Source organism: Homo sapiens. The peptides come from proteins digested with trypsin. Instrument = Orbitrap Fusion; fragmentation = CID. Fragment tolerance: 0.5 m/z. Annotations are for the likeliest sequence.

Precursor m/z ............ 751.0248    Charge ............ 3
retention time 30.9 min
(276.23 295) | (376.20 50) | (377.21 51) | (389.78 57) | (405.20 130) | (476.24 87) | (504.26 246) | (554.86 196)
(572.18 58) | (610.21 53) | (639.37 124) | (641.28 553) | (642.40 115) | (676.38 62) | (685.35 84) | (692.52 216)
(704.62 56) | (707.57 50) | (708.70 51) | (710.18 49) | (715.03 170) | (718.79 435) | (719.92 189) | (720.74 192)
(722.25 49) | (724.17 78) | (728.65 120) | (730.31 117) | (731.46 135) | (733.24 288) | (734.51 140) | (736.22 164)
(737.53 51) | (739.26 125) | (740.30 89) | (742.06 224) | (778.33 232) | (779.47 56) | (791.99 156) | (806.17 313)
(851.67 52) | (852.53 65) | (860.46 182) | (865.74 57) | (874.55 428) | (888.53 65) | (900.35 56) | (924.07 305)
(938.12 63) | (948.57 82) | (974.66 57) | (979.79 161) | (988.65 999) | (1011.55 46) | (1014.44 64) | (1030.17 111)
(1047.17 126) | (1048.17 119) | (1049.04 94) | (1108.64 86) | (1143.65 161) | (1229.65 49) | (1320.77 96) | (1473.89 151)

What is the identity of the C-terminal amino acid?
Arginine, R.

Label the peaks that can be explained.
276.23 y2 +TR; 405.20 y3 +E; 504.26 y4 +V; 641.28 y5 +H; 778.33 y6 +H; 389.78 y6 2+; 948.57 y7 +K(+42.01); 1108.64 y8 +C(+57.02); 554.86 y8 2+; 676.38 y10 2+ +NE; 888.53 y13 2+ +YTC(+57.02); 938.12 y14 2+ +V; 377.21 b1 +(+229.16)-F; 476.24 b2 +V; 639.37 b3 +Y; 900.35 b5 +TC(+57.02); 1014.44 b6 +N; 1143.65 b7 +E; 572.18 b7 2+; 1473.89 b9 +C(+57.02)K(+42.01); 737.53 b9 2+; 806.17 b10 2+ +H; 874.55 b11 2+ +H; 924.07 b12 2+ +V; 988.65 b13 2+ +E; 1030.17 b14-H2O 2+; 642.40 y5 isotope; 779.47 y6 isotope

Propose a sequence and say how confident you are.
{"(+229.16)-FVYTC(+57.02)NEC(+57.02)K(+42.01)HHVETR": "confident"}

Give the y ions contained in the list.
y2, y3, y4, y5, y6, y7, y8, y10, y13 and y14.

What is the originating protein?
Histone acetyltransferase p300 (EP300, Q09472), residues 1666 to 1680 (not unique: other genes encoding it, 1).

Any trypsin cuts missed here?
No missed cleavages.

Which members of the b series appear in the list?
b1, b2, b3, b5, b6, b7, b9, b10, b11, b12 and b13.